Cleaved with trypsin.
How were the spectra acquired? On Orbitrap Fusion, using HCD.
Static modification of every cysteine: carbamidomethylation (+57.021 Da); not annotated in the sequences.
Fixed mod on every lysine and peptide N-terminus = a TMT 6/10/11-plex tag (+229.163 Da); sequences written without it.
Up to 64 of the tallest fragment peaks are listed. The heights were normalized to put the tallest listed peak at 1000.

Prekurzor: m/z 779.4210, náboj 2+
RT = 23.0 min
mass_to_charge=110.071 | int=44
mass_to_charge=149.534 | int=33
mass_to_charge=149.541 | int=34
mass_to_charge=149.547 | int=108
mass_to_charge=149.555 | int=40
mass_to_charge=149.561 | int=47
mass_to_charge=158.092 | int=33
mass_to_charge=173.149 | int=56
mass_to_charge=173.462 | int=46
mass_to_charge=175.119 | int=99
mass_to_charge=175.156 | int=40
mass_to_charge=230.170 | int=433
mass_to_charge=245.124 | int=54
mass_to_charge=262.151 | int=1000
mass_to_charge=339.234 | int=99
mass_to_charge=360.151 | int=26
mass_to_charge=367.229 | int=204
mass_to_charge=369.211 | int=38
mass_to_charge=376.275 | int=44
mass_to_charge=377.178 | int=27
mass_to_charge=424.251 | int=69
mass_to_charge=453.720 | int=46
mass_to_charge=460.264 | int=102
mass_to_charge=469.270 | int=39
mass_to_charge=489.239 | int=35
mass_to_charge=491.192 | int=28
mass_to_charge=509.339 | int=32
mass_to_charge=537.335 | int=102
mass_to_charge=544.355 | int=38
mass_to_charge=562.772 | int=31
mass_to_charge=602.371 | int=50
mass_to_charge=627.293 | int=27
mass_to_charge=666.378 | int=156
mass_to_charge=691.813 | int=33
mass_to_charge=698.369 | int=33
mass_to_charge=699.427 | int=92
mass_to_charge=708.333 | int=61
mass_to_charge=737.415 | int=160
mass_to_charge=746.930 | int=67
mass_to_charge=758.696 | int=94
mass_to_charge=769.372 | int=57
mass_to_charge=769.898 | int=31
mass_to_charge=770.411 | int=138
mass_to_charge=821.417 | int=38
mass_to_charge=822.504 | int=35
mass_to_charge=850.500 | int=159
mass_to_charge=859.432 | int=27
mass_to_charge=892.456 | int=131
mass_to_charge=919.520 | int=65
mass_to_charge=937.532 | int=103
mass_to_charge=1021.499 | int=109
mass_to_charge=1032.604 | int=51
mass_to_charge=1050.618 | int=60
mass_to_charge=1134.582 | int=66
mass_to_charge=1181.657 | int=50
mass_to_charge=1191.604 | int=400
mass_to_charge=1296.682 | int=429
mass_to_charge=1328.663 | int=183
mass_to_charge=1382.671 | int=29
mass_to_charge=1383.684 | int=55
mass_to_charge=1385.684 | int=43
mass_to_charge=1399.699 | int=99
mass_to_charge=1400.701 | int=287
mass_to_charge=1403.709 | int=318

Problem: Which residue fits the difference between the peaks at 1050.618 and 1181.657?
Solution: The separation is 131.039, consistent with methionine (M) at residue mass 131.040.

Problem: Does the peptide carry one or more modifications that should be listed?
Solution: None.

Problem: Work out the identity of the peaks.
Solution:
175.119  y1 +R
262.151  y2 +S
377.178  y3 +D
708.333  y6 +SIM
821.417  y7 +I
892.456  y8 +A
1021.499  y9 +E
1134.582  y10 +L
1191.604  y11 +G
367.229  b1 +H
424.251  b2 +G
537.335  b3 +L
666.378  b4 +E
737.415  b5 +A
850.500  b6 +I
937.532  b7 +S
469.270  b7^2+
1050.618  b8 +I
1181.657  b9 +M
1296.682  b10 +D
158.092  y1-17
245.124  y2-17
360.151  y3-17
491.192  y4-17
919.520  b7-18
460.264  b7-18^2+
1032.604  b8-18
339.234  a1
509.339  a3
822.504  a6
770.411  p-18^2+
110.071  immonium H
230.170  whole tag

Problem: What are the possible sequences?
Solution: HGLEAISIMDSR
How sure: very likely

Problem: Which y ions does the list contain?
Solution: y1, y2, y3, y6, y7, y8, y9, y10 and y11.

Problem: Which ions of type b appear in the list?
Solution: b1, b2, b3, b4, b5, b6, b7, b8, b9 and b10.